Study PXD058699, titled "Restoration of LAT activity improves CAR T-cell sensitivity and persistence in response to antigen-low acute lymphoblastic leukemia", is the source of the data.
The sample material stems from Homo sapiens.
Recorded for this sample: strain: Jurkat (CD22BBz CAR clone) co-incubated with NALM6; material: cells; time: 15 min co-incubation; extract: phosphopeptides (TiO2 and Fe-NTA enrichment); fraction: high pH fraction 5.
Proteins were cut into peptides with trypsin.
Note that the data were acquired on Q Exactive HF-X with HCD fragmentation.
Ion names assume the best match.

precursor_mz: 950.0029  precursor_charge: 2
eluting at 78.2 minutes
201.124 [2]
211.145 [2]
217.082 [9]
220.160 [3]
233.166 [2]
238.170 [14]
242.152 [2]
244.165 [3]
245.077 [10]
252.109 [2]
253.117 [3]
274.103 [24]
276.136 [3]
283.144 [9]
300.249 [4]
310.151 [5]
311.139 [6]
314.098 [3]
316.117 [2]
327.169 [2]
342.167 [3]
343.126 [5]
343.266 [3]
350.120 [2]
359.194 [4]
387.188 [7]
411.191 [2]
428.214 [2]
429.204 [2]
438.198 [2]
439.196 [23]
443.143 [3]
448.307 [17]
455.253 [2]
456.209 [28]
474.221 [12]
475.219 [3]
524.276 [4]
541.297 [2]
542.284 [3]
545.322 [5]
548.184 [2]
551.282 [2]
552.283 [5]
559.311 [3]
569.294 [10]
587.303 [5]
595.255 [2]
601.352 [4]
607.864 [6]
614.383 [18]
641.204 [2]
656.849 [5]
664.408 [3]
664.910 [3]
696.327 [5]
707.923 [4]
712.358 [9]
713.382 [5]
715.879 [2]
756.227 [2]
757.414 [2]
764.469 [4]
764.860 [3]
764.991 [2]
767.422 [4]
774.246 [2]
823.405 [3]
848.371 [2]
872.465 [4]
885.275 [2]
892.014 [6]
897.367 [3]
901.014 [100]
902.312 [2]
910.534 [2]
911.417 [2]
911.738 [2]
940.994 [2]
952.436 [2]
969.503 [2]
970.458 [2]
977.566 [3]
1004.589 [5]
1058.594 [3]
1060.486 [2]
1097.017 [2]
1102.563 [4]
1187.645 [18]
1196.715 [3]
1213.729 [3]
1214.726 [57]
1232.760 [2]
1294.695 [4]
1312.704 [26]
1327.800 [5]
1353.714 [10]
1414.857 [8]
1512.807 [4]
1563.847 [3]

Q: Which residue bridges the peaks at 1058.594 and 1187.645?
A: Peak-to-peak difference 129.051; matches glutamate (E), residue mass 129.043.

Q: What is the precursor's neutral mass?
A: Neutral mass: 1897.991 Da; formula: (m/z − 1.00728) × 2.

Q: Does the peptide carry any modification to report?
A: Yes. To be listed: a SILAC label on K9, phosphorylation on S13 and a SILAC label on K17.

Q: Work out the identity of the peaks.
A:
238.17,y2 +SK[Label:2H(4)]
448.31,y4 +PI
712.36,y6 +PS[Phospho]
1102.56,y9 +K[Label:2H(4)]EE
1312.70,y11 +PI
656.85,y11^2+
1512.81,y13 +SL
274.10,b3 +SGE
387.19,b4 +I
474.22,b5 +S
587.30,b6 +L
1058.59,b10
1187.65,b11 +E
220.16,y2-H2O
614.38,y6-H3PO4
872.47,y8-H3PO4
952.44,y8-H2O
1004.59,y9-H3PO4
1214.73,y11-H3PO4
1294.70,y11-H2O
607.86,y11-H3PO4^2+
1327.80,y12-H3PO4
664.41,y12-H3PO4^2+
707.92,y13-H3PO4^2+
764.47,y14-H3PO4^2+
456.21,b5-H2O
569.29,b6-H2O
1353.71,b13-H3PO4
1563.85,b15-H3PO4
359.19,a4
559.31,a6
901.01,p-H3PO4^2+
940.99,p-H2O^2+
201.12,internal-IS
211.15,internal-LP
343.27,internal-PIK[Label:2H(4)]
601.35,internal-PIK[Label:2H(4)]EE
664.91,y12-H3PO4^2+ iso1

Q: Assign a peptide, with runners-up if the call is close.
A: SGEISLPIK[Label:2H(4)]EEPS[Phospho]PISK[Label:2H(4)]
Match probability: 99%
Could also be: none

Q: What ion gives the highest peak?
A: Peak at m/z 901.014, assigned p-H3PO4^2+: the whole peptide after loss of phosphoric acid.

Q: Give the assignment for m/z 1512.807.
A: The peak at m/z 1512.807 comes from y13, that is, the last 13 residues (SLPIKEEPSPISK), charge 1+.